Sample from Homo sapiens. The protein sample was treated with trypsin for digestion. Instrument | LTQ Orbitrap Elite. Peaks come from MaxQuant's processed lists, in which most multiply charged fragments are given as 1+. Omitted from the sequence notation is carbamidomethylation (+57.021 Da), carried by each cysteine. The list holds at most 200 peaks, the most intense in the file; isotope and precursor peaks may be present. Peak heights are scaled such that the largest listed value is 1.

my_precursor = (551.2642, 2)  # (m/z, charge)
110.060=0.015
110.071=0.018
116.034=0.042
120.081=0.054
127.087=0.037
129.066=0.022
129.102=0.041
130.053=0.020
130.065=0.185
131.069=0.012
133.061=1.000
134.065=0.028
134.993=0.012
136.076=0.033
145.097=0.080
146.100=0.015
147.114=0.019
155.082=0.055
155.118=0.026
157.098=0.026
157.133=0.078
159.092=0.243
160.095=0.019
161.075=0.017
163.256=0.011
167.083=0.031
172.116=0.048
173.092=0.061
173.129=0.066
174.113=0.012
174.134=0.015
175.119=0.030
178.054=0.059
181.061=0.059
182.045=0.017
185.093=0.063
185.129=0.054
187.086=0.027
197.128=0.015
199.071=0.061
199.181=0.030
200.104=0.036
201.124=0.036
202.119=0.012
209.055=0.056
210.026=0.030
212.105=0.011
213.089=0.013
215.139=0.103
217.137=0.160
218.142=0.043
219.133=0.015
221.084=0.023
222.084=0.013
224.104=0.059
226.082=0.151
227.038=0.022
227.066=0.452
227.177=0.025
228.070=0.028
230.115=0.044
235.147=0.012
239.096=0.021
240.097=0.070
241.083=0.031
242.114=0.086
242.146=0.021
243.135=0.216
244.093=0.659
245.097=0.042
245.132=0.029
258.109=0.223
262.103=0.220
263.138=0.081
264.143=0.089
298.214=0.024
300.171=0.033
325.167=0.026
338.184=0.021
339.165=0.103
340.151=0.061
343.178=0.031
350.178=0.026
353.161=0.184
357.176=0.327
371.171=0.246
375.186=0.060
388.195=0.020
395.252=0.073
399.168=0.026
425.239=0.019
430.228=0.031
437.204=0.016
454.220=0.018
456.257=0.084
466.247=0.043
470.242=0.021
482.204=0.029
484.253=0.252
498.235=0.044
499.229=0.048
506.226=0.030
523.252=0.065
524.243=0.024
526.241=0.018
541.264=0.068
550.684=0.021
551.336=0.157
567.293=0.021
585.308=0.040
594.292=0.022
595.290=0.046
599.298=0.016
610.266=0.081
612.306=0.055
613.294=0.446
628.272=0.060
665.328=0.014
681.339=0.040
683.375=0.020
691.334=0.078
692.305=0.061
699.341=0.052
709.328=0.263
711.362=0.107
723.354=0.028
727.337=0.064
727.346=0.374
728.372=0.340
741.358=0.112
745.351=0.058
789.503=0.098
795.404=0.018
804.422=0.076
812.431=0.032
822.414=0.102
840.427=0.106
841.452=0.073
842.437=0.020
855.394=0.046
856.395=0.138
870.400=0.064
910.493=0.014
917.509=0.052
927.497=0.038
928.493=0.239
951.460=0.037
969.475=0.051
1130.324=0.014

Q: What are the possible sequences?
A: QEVPSWLEN (confidence 0.99)

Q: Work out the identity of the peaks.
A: {"133.061": "y1", "244.093": "y2-18", "613.294": "internal PSWLE", "357.176": "b3", "709.328": "b6-18", "484.253": "internal PSWL", "371.171": "internal PSW", "159.092": "W immonium", "258.109": "b2", "262.103": "y2", "353.161": "internal PSW-18", "840.427": "b7", "339.165": "b3-18", "822.414": "b7-18", "240.097": "b2-18", "541.264": "b5", "523.252": "b5-18", "727.337": "b6", "340.151": "b3-17", "375.186": "y3", "745.351": "y6", "699.341": "a6", "969.475": "b8", "230.115": "a2", "116.034": "y1-17", "245.097": "y2-18 M+1", "951.460": "b8-18", "812.431": "a7", "241.083": "b2-17", "134.065": "y1 M+1", "524.243": "b5-17", "470.242": "internal VPSW", "160.095": "W immonium M+1", "437.204": "b4-17"}

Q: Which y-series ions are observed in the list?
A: y1, y2, y3 and y6.

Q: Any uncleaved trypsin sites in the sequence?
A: The peptide contains none.